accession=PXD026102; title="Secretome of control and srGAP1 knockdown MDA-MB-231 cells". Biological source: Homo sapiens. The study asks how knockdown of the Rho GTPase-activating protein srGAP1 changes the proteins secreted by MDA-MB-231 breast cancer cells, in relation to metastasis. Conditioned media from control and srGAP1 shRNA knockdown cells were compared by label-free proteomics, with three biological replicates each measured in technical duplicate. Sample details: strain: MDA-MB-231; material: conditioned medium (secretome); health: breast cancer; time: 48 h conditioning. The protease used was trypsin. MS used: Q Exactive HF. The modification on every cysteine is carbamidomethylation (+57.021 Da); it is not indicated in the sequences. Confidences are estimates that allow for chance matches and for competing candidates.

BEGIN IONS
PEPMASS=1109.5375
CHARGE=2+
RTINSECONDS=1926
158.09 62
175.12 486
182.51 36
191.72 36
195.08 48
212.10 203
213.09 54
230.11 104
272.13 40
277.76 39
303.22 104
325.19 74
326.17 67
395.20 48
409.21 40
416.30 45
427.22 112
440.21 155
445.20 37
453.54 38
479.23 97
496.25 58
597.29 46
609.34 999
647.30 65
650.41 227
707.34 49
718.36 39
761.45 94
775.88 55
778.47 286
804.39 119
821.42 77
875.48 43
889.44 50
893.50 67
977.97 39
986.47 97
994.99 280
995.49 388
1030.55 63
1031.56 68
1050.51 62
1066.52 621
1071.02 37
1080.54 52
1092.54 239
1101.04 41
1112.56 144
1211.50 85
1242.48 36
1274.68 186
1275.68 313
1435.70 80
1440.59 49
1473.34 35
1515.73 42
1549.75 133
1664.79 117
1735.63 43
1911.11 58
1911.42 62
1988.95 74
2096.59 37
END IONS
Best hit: TQPNLDN(deam)CPFHDQPHLKR
Confidence in the match: possible
Not ruled out: nothing close
Precursor neutral mass: 2217.060 Da
Peak assignments:
m/z 158.09: y1-NH3
m/z 175.12: y1
m/z 212.10: b2-H2O
m/z 213.09: b2-NH3
m/z 230.11: b2
m/z 303.22: y2
m/z 325.19: PNL internal
m/z 416.30: y3
m/z 440.21: PNLD internal
m/z 650.41: y5
m/z 761.45: y6-NH3
m/z 778.47: y6
m/z 875.48: y7-H2O
m/z 889.44: y14 2+
m/z 893.50: y7
m/z 986.47: y16-NH3 2+
m/z 994.99: y16 2+
m/z 995.49: y16 2+ M+1
m/z 1030.55: y8
m/z 1031.56: y8 M+1
m/z 1274.68: y10
m/z 1440.59: b12
m/z 1549.75: y12
m/z 1664.79: y13
m/z 1988.95: y16